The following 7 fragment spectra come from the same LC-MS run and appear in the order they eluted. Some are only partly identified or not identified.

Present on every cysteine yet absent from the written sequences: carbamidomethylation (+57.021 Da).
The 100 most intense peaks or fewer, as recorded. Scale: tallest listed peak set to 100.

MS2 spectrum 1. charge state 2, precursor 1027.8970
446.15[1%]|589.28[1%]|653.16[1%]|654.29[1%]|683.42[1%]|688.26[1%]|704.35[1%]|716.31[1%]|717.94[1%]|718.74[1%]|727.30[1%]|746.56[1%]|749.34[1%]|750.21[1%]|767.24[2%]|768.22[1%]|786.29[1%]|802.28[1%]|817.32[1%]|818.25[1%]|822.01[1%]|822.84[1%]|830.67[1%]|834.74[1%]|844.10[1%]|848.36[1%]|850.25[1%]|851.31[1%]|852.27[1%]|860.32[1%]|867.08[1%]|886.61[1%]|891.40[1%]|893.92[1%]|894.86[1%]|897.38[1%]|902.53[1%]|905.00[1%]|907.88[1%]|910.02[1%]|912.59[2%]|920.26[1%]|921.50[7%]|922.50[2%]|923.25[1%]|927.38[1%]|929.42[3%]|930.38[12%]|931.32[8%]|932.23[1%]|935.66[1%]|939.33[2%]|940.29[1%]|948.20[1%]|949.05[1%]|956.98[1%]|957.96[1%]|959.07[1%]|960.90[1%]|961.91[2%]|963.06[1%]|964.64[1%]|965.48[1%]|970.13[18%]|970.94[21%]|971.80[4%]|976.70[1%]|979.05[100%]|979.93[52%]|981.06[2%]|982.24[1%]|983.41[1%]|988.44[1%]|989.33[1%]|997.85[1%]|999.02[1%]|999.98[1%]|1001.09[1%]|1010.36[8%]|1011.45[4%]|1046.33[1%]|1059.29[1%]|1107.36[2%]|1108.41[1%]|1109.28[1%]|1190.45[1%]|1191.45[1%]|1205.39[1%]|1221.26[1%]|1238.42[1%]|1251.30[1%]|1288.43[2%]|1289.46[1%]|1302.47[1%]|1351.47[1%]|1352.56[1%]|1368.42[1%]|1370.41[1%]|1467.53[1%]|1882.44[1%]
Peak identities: 970.13 is y15²⁺; 767.24 is b7; 929.42 is y7-H2O; 921.50 is y15-H3PO4²⁺; 1010.36 is b9-H3PO4; 930.38 is y7-NH3 or b8-H2O; 979.05 is precursor-H3PO4²⁺; 768.22 is b7 M+1; 1011.45 is b9-H3PO4 M+1
Shortlist:
1. DSLAHQDT[Phospho]CENDREER - high
2. DS[Phospho]LAHQDTCENDREER - very low
The doubt is over which residue is modified.
Modifications: phosphorylation on T8
Chemical formula: C75H120N27O37PS
Theoretical neutral mass: 2053.7797 Da
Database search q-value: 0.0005
Taxon: Mus musculus

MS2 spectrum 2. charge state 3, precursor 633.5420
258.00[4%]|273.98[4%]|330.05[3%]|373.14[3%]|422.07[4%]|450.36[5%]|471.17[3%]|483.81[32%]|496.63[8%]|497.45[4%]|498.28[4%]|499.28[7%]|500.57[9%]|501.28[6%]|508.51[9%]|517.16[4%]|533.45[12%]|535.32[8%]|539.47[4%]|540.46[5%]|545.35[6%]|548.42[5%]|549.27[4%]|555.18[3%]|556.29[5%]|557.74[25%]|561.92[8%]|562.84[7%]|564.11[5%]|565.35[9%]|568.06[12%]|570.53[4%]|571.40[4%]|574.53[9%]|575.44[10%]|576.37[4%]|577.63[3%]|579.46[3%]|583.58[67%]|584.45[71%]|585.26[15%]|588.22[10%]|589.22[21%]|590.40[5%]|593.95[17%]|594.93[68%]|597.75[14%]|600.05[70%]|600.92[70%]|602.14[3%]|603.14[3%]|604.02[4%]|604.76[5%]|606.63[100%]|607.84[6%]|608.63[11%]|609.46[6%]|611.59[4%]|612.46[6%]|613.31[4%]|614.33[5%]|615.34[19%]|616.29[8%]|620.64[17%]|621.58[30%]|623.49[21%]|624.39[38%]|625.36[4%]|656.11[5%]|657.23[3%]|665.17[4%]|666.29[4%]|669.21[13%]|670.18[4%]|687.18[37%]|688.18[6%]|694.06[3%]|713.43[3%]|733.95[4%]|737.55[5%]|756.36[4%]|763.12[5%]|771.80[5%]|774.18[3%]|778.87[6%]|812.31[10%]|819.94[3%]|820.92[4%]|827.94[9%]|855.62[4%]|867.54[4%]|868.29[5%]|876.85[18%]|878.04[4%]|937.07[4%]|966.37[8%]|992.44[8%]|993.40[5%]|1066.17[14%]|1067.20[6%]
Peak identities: 687.18 is b6; 600.05 is b10²⁺; 812.31 is b13²⁺; 876.85 is b14²⁺; 603.14 is y5-H3PO4; 669.21 is b6-H2O; 827.94 is b14-H3PO4²⁺; 600.92 is precursor-H3PO4³⁺; 670.18 is b6-H2O M+1; 688.18 is b6 M+1
Shortlist:
1. EEEEGIS[Phospho]QESS[Phospho]EEEQ - very low
2. EEEEGIS[Phospho]QES[Phospho]SEEEQ - very low
3. EEEEGISQES[Phospho]S[Phospho]EEEQ - very low
The doubt is over which residue is modified.

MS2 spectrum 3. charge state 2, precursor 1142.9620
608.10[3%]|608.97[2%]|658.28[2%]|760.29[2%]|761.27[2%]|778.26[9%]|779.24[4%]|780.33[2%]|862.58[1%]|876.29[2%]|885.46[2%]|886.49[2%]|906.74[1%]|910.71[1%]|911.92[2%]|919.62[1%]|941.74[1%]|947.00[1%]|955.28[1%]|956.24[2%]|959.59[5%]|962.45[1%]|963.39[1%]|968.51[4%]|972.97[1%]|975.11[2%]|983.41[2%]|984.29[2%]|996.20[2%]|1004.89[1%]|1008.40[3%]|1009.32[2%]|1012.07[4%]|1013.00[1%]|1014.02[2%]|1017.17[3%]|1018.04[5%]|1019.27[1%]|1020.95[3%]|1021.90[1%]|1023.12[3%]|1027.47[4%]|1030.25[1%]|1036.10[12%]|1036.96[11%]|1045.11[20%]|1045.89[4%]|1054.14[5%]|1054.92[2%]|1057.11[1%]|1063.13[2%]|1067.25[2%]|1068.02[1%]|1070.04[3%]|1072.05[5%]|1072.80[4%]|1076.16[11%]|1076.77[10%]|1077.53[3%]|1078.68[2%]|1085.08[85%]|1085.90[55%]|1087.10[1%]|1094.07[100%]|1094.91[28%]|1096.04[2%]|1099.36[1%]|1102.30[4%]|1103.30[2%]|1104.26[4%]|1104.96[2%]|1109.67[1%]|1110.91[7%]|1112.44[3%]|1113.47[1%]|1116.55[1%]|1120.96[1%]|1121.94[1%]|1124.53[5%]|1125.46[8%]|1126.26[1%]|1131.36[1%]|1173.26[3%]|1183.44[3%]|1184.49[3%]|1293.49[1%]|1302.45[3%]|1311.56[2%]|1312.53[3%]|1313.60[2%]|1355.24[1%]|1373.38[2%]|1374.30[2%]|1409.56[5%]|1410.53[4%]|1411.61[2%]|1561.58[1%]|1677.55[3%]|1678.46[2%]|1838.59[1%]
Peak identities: 1112.44 is y12; 1183.44 is y13; 1312.53 is y14; 1409.56 is y15; 1677.55 is y17; 876.29 is b8; 1102.30 is b10; 1173.26 is b11; 1302.45 is b12; 885.46 is y11-H3PO4; 1311.56 is y15-H3PO4; 968.51 is y21-H3PO4²⁺; 1076.77 is y22-H2O²⁺; 778.26 is b8-H3PO4; 1020.95 is b22-H3PO4²⁺; 1094.07 is precursor-H3PO4²⁺; 779.24 is b8-H3PO4 M+1; 886.49 is y11-H3PO4 M+1; 1103.30 is b10 M+1; 1113.47 is y12 M+1; 1184.49 is y13 M+1; 1313.60 is y14 M+1; 1410.53 is y15 M+1; 1678.46 is y17 M+1
Shortlist:
1. NHPGSDTS[Phospho]PEAEASS[Phospho]GGGGVALK - low
2. NHPGSDTS[Phospho]PEAEAS[Phospho]SGGGGVALK - very low
3. NHPGSDT[Phospho]SPEAEASS[Phospho]GGGGVALK - very low
The doubt is over which residue is modified.
Taxon: Mus musculus

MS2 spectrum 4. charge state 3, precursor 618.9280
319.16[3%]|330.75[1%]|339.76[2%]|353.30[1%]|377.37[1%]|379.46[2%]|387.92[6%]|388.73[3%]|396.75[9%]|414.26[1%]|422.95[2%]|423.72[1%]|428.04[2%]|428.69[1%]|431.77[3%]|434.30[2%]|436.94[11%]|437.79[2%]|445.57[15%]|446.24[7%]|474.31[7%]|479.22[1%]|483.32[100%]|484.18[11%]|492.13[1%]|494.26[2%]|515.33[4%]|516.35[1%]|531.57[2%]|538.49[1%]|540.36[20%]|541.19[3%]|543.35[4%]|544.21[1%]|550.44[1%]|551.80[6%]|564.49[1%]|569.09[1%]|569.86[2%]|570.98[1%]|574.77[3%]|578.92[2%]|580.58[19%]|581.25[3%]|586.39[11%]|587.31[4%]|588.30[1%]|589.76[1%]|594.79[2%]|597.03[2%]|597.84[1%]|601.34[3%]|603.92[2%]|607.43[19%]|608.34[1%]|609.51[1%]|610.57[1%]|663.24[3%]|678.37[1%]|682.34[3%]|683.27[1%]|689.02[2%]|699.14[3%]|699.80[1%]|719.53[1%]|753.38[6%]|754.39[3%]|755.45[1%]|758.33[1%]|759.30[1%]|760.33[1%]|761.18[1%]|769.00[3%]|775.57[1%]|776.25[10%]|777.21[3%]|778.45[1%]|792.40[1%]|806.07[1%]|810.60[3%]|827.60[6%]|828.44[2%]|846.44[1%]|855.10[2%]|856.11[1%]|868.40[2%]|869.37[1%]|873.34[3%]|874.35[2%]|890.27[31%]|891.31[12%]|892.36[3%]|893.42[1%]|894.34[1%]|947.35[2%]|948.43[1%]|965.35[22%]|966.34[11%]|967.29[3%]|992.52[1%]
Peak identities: 319.16 is y3; 515.33 is y5; 682.34 is y6; 753.38 is y7; 868.40 is y8; 965.35 is y9; 483.32 is y9²⁺; 540.36 is y10²⁺; 689.02 is y13²⁺; 663.24 is b6; 776.25 is b7; 890.27 is b8; 494.26 is b9²⁺; 551.80 is b10²⁺; 947.35 is y9-H2O; 339.76 is b7-H3PO4²⁺; 396.75 is b8-H3PO4²⁺; 436.94 is b8-H2O²⁺ or b8-NH3²⁺; 445.57 is b8²⁺ or b9-H3PO4²⁺; 586.39 is precursor-H3PO4³⁺; 516.35 is y5 M+1; 683.27 is y6 M+1; 754.39 is y7 M+1; 777.21 is b7 M+1; 869.37 is y8 M+1; 891.31 is b8 M+1; 948.43 is y9-H2O M+1; 966.34 is y9 M+1
Shortlist:
1. S[Phospho]HSSPSLNPDAS[Phospho]PVTAK - low
2. SHSS[Phospho]PSLNPDAS[Phospho]PVTAK - very low
3. SHS[Phospho]SPSLNPDAS[Phospho]PVTAK - very low
The doubt is over which residue is modified.
Taxon: Mus musculus

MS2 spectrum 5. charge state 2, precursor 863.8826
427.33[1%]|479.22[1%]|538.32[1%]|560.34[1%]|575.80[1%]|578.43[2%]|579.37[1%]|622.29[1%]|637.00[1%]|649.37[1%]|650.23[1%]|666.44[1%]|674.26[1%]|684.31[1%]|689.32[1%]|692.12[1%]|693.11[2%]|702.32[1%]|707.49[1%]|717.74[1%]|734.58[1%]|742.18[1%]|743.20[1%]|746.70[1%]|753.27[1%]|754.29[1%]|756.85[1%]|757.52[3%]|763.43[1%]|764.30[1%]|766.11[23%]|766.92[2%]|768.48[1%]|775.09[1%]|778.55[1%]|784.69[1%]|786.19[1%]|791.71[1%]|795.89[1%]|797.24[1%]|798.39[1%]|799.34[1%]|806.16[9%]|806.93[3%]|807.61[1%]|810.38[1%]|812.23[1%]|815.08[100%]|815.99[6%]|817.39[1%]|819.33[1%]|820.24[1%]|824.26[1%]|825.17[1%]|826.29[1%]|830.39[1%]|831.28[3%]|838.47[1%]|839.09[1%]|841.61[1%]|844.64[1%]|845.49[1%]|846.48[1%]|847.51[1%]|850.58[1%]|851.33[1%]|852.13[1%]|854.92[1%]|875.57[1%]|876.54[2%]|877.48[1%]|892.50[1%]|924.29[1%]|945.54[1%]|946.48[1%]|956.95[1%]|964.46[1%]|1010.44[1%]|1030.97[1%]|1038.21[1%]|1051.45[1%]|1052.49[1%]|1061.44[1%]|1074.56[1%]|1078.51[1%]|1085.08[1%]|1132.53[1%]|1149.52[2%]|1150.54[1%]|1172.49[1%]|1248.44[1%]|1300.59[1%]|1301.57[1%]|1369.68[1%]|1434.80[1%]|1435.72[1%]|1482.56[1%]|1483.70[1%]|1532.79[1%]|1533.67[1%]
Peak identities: 578.43 is b7; 945.54 is b11-H3PO4; 815.08 is precursor-H3PO4²⁺; 579.37 is b7 M+1; 946.48 is b11-H3PO4 M+1
Shortlist:
1. HGGGGIVANLS[Phospho]EQS[Phospho]LK - high
Modifications: phosphorylation on S11 and phosphorylation on S14
Chemical formula: C66H113N21O29P2
Theoretical neutral mass: 1725.7488 Da
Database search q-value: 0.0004
Taxon: Mus musculus

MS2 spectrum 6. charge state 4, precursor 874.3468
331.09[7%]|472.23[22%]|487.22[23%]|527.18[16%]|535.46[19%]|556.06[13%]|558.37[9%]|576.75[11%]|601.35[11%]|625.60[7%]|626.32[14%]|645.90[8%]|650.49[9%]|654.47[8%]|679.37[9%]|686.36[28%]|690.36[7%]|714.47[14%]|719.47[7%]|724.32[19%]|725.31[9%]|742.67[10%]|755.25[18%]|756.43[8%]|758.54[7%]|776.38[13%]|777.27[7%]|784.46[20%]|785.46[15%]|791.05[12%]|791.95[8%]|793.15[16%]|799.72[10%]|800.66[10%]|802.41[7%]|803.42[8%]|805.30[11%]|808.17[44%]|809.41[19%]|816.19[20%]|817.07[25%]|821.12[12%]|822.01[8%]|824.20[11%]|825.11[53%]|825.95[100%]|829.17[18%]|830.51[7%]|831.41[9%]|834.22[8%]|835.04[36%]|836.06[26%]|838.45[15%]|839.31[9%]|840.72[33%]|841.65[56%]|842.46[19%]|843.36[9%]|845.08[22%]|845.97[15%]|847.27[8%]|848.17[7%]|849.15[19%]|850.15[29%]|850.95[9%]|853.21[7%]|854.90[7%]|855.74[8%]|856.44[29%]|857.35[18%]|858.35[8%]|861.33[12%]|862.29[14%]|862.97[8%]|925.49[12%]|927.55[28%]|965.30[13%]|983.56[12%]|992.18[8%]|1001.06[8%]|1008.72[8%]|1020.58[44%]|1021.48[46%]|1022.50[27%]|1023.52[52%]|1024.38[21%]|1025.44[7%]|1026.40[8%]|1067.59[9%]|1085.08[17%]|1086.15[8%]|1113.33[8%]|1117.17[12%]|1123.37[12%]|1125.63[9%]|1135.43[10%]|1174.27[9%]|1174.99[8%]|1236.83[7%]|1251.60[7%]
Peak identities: 472.23 is y4; 601.35 is y5; 714.47 is y6; 535.46 is y9²⁺; 927.55 is y15²⁺; 992.18 is y16²⁺; 1020.58 is y17²⁺; 1085.08 is y18²⁺; 1135.43 is y19²⁺; 1236.83 is y21²⁺; 724.32 is b7; 853.21 is b8; 1023.52 is b10; 755.25 is b8-H3PO4; 1026.40 is b11-H3PO4; 840.72 is b17-H2O²⁺; 725.31 is b7 M+1; 756.43 is b8-H3PO4 M+1; 1024.38 is b10 M+1
Shortlist:
1. GSAES[Phospho]PDEGITTTEGEGECEQT[Phospho]PEELEPVEK - moderate
2. GS[Phospho]AESPDEGITTTEGEGECEQT[Phospho]PEELEPVEK - very low
The doubt is over which residue is modified.
Taxon: Mus musculus

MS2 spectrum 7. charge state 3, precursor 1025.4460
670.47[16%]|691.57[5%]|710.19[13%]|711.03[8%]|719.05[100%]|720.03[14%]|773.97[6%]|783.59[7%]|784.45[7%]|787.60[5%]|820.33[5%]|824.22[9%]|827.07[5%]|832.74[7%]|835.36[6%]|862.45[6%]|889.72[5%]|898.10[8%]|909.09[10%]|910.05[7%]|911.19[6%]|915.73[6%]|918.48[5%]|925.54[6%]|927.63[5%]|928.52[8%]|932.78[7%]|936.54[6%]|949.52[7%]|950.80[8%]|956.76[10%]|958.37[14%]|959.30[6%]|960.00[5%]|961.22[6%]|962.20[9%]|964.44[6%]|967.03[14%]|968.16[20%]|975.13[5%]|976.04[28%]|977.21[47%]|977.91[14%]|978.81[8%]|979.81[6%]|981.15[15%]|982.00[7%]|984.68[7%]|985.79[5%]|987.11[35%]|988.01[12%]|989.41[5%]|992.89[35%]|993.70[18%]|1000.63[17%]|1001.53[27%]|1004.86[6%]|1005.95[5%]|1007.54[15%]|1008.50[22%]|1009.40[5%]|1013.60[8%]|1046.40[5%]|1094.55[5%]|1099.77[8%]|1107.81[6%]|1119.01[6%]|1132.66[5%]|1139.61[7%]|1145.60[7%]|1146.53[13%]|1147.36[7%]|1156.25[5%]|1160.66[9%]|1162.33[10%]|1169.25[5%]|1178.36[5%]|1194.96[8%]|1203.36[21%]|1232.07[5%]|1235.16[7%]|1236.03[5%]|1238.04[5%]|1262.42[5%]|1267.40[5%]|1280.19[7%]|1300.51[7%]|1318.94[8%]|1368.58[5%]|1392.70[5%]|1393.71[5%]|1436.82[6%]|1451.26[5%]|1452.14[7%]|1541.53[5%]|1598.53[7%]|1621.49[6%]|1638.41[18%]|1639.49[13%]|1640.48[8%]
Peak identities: 670.47 is y6; 783.59 is y7; 1139.61 is y10; 1436.82 is y13; 719.05 is y13²⁺; 898.10 is y16²⁺; 1094.55 is y19²⁺; 1235.16 is y22²⁺; 1318.94 is y23²⁺; 1638.41 is b13; 968.16 is b16²⁺; 1146.53 is b19²⁺; 1203.36 is b20²⁺; 1007.54 is y9-H2O; 1008.50 is y9-NH3; 992.89 is precursor-H3PO4³⁺; 1009.40 is y9-NH3 M+1; 1639.49 is b13 M+1
Shortlist:
1. CYDS[Phospho]PPSS[Phospho]PEMNIPSLNNQLPVDAIR - moderate
2. CYDS[Phospho]PPS[Phospho]SPEMNIPSLNNQLPVDAIR - very low
3. CYDSPPS[Phospho]S[Phospho]PEMNIPSLNNQLPVDAIR - very low
The doubt is over which residue is modified.
Taxon: Mus musculus

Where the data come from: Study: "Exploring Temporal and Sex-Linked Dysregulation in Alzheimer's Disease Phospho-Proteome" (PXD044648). The biological material was derived from Mus musculus. Sample conditions: material: hippocampus; time: 9 months of age; extract: TiO2-enriched phosphopeptides. Cleaved with trypsin. Mass spectrometer LTQ Orbitrap Elite, fragmentation CID. Fragment tolerance: 0.5 m/z.